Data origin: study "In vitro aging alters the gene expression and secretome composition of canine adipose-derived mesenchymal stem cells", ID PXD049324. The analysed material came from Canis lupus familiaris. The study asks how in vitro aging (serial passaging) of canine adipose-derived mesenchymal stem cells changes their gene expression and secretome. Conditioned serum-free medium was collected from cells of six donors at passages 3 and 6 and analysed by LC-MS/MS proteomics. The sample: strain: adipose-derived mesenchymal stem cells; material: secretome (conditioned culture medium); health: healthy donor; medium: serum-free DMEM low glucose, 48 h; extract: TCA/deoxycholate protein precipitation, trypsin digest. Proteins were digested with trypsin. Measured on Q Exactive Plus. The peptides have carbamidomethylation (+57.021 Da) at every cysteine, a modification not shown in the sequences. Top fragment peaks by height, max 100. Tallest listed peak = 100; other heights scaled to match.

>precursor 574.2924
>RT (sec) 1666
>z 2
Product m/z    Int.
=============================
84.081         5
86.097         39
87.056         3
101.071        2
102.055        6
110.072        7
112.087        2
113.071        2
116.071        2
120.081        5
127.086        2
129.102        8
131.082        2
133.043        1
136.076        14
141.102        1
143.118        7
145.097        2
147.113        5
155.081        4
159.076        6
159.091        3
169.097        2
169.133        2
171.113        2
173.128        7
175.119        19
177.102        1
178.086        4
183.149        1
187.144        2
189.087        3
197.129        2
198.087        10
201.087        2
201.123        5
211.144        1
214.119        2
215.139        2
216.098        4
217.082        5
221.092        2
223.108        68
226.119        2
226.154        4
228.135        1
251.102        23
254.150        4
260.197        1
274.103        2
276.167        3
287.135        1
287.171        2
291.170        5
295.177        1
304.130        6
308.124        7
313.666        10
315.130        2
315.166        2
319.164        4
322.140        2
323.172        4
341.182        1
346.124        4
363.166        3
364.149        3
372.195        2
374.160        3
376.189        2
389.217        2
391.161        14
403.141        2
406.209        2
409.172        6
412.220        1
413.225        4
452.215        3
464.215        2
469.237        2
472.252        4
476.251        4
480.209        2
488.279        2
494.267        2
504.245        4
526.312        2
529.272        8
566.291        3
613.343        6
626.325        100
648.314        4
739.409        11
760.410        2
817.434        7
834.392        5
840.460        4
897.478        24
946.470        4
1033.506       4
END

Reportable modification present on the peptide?
None.

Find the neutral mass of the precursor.
It is 1146.570 Da, since (m/z − 1.00728) × 2 gives that value.

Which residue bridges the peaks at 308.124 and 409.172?
The difference is 101.048, which corresponds to threonine (T), residue mass 101.048.

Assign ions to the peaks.
175.119 [y1 +R] | 472.252 [y4 +PAE] | 529.272 [y5 +G] | 626.325 [y6 +P] | 313.666 [y6^2] | 739.409 [y7 +L] | 840.460 [y8 +T] | 897.478 [y9 +G] | 251.102 [b2 +SY] | 308.124 [b3 +G] | 409.172 [b4 +T] | 287.135 [y2-NH3] | 412.220 [y8-NH3^2] | 391.161 [b4-H2O] | 504.245 [b5-H2O] | 223.108 [a2] | 127.086 [internal PG-CO] | 131.082 [internal GT-CO] | 141.102 [internal PA-CO] | 155.081 [internal PG] | 159.076 [internal GT] | 169.097 [internal PA] | 183.149 [internal LP-CO] | 187.144 [internal TL-CO] | 197.129 [internal TL-H2O] | 201.087 [internal AE] | 211.144 [internal LP] | 215.139 [internal TL] | 221.092 [internal YG] | 226.119 [internal GPA] | 304.130 [internal YGT-H2O] | 322.140 [internal YGT] | 323.172 [internal PGPA] | 452.215 [internal PGPAE] | 86.097 [imm(L/I)] | 102.055 [imm(E)] | 112.087 [imm(R-NH3)] | 136.076 [imm(Y)]

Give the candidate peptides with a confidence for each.
SYGTLPGPAER - 0.99
Probable co-eluting peptide: GSAVWCQNVK, charge 2, m/z 574.78; its peaks: 147.113 [y1] | 216.098 [b3] | 315.166 [b4] | 488.279 [y4] | 648.314 [y5] | 834.392 [y6]